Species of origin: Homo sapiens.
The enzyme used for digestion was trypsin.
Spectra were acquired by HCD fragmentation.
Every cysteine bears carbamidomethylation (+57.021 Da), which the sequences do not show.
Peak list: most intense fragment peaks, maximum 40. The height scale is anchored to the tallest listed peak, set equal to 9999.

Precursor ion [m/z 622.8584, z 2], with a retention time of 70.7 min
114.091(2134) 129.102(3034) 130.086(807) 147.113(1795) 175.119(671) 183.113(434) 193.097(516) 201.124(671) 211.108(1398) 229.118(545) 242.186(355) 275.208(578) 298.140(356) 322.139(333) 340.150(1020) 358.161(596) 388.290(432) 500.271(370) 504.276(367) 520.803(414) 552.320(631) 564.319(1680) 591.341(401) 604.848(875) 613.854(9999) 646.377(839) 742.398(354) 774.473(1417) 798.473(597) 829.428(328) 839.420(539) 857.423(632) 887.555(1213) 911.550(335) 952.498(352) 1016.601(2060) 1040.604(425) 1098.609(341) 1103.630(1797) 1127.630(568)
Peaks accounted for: 147.113: y1+ +K | 275.208: y2+ +K | 388.290: y3+ +L | 646.377: y5+ +EE | 774.473: y6+ +K | 887.555: y7+ +L | 1016.601: y8+ +E | 1103.630: y9+ +S | 552.320: y9++ | 229.118: b2+ +(+42.01)-VS | 358.161: b3+ +E | 857.423: b7+ | 1098.609: b9+ +LK | 129.102: y1-H2O+ | 130.086: y1-NH3+ | 211.108: b2-H2O+ | 340.150: b3-H2O+ | 839.420: b7-H2O+ | 952.498: b8-H2O+ | 114.091: a1+ | 201.124: a2+ | 829.428: a7+ | 613.854: prec-H2O++ | 242.186: int(LK) | 500.271: int(ELKE)
Candidate: (+42.01)-VSELKEELKK
Confidence: very strong, 99%
Close rivals: -
PTMs: acetylation on the N-terminus | Molecular formula: C55H97N13O19 | Monoisotopic mass: 1243.7024 Da | Matched intensity: 80% | Bond coverage: 8 of 9 | Protein: Heterogeneous nuclear ribonucleoprotein U (HNRNPU, Q00839) | Protein positions: 13-22 | Organism: Homo sapiens | Precursor neutral mass: 1243.702 Da